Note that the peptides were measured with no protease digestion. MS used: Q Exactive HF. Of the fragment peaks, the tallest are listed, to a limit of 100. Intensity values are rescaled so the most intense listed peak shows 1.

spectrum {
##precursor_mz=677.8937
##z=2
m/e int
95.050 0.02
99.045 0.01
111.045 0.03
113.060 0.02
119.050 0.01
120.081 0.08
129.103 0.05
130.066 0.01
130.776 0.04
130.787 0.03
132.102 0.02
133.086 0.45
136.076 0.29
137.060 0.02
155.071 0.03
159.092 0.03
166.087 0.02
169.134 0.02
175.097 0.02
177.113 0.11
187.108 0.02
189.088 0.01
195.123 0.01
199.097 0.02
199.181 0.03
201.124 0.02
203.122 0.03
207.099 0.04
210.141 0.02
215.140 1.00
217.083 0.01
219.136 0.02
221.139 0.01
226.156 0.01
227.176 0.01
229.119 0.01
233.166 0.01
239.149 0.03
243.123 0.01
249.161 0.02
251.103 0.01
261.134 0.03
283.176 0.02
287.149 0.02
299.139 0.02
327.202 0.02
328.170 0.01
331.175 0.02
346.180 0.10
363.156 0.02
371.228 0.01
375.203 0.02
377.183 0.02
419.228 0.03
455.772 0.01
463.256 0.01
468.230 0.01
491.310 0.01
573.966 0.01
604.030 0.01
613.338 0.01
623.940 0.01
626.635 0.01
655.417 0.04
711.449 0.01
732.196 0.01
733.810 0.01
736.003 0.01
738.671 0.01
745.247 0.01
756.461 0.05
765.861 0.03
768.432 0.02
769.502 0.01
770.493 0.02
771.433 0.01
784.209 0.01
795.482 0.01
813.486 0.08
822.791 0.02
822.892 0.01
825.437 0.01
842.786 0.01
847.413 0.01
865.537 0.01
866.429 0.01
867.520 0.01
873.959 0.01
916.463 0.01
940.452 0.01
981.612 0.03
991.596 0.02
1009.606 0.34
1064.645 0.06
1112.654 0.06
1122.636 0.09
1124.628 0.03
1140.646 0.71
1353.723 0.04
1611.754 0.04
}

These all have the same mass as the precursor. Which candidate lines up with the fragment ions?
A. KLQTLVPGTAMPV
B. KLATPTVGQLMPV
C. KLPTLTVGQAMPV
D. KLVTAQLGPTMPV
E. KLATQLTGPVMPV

KLATQLTGPVMPV (E).

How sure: high
Marked peaks: 215.14 y2, 1140.65 b11, 1009.61 b10, 346.18 y3, 1122.64 b11-H2O, 813.49 b8, 1112.65 a11, 756.46 b7, 655.42 b6, 981.61 a10, 991.60 b10-H2O, 455.77 b9²⁺, 328.17 y3-H2O